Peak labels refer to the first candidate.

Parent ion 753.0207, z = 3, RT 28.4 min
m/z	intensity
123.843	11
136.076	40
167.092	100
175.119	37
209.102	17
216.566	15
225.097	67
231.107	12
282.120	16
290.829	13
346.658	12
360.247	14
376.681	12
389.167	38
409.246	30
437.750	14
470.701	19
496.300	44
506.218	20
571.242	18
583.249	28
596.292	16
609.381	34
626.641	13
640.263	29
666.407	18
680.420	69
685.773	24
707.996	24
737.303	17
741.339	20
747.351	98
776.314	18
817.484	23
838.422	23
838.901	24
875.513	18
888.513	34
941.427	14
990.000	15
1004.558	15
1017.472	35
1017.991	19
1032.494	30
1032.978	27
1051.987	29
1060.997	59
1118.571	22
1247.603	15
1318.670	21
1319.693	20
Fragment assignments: 175.119 is y1; 496.300 is y4; 609.381 is y5; 680.420 is y6; 817.484 is y7; 409.246 is y7²⁺; 888.513 is y8; 225.097 is b2; 282.120 is b3; 583.249 is b6; 389.167 is b7²⁺; 470.701 is b8²⁺; 506.218 is b9²⁺; 1051.987 is y19-NH3²⁺; 1032.978 is b19-H2O²⁺; 747.351 is precursor-NH3³⁺; 209.102 is int(AH); 136.076 is Imm-Y
Candidates, best first:
1) HSGVSDH(+57.02)YAENDAHALHLAR - 55%
2) HSGVSD(+57.02)HYAENDAHALHLAR - 15%
3) H(+57.02)SGVSDHYAENDAHALHLAR - 5%
4) something unlisted - 25%

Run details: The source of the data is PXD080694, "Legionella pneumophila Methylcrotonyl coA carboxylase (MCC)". The study covers Legionella pneumophila subsp. pneumophila and Legionella pneumophila subsp. pneumophila str. Philadelphia 1. Endogenous methylcrotonyl-CoA carboxylase from Legionella pneumophila was purified by affinity chromatography and resolved by SDS-PAGE. Excised gel bands were analysed by mass spectrometry to confirm the protein components identified in the cryo-EM structure. Conditions of this sample: strain: Philadelphia 1 (ATCC 33152); extract: StrepXT affinity purification, SDS-PAGE gel band. Digestion protease: trypsin. MS/MS acquired on Orbitrap Exploris 240.